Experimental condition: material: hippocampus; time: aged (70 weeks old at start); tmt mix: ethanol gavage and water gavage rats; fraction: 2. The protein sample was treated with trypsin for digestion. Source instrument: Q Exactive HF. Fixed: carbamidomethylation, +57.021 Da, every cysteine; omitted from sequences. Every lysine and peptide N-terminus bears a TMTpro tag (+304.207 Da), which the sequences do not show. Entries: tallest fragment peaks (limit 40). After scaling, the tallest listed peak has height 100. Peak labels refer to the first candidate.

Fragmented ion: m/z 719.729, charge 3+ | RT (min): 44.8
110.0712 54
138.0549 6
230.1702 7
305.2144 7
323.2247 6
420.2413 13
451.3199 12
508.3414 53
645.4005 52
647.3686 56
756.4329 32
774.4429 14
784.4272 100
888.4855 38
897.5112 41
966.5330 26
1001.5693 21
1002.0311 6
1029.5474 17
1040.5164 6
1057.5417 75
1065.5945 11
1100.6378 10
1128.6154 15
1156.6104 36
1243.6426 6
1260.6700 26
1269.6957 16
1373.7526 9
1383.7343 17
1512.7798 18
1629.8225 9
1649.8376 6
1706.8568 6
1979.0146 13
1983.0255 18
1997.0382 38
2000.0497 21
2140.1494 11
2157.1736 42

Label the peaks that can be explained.
110.0712 imm H; 305.2144 whole tag; 420.2413 b1; 451.3199 y1; 508.3414 y2; 645.4005 y3; 647.3686 b3; 756.4329 y4-H2O; 774.4429 y4; 784.4272 b4; 888.4855 y5; 897.5112 b5; 1001.5693 y6; 1029.5474 a6; 1040.5164 b6-NH3; 1057.5417 b6; 1100.6378 y7; 1128.6154 a7; 1156.6104 b7; 1243.6426 y8-NH3; 1260.6700 y8; 1269.6957 b8; 1373.7526 y9; 1383.7343 b9; 1512.7798 b10; 1649.8376 b11; 1706.8568 b12; 2157.1736 precursor

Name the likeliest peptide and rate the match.
DLNHICVINEHGK (secure, 99%)

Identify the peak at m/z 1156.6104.
The ion at m/z 1156.6104 is b7, corresponding to the first 7 residues (DLNHICV), charge 1+.

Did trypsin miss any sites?
Count: 0.

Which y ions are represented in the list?
y1, y2, y3, y4, y5, y6, y7, y8 and y9.

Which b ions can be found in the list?
b1, b3, b4, b5, b6, b7, b8, b9, b10, b11 and b12.